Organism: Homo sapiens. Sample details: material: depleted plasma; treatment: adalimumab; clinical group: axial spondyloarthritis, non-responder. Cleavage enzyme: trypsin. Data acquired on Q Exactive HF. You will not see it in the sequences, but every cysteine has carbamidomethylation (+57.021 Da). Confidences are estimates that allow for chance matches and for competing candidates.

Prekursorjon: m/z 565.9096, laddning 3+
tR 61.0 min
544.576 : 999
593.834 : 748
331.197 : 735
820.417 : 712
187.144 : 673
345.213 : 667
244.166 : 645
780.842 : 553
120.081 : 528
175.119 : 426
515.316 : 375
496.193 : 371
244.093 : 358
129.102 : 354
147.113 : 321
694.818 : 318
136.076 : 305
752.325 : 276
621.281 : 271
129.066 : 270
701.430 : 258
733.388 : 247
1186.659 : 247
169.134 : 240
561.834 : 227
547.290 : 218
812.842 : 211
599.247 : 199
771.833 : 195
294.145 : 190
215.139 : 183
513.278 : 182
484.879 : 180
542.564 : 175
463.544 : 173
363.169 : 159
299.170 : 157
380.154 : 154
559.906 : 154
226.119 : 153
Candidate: AGDFLEANYM[Oxidation]NLQR + a calcium ion in place of two protons (+37.947 Da) (site open)
Posterior probability: 0.35
Peak assignments:
544.576 : 999 <parent-CH4SO 3+>
593.834 : 748 <unknown>
331.197 : 735 <unknown>
820.417 : 712 <unknown>
187.144 : 673 <unknown>
345.213 : 667 <unknown>
244.166 : 645 <unknown>
780.842 : 553 <y13-CH4SO 2+>
120.081 : 528 <imm. F>
175.119 : 426 <y1>
515.316 : 375 <unknown>
496.193 : 371 <unknown>
244.093 : 358 <b3>
129.102 : 354 <unknown>
147.113 : 321 <unknown>
694.818 : 318 <unknown>
136.076 : 305 <imm. Y>
752.325 : 276 <unknown>
621.281 : 271 <unknown>
129.066 : 270 <b2>
701.430 : 258 <unknown>
733.388 : 247 <unknown>
1186.659 : 247 <unknown>
169.134 : 240 <unknown>
561.834 : 227 <unknown>
547.290 : 218 <unknown>
812.842 : 211 <y13 2+>
599.247 : 199 <unknown>
771.833 : 195 <unknown>
294.145 : 190 <unknown>
215.139 : 183 <unknown>
513.278 : 182 <y4-NH3>
484.879 : 180 <y11 3+>
542.564 : 175 <unknown>
463.544 : 173 <unknown>
363.169 : 159 <unknown>
299.170 : 157 <unknown>
380.154 : 154 <unknown>
559.906 : 154 <parent-H2O 3+>
226.119 : 153 <unknown>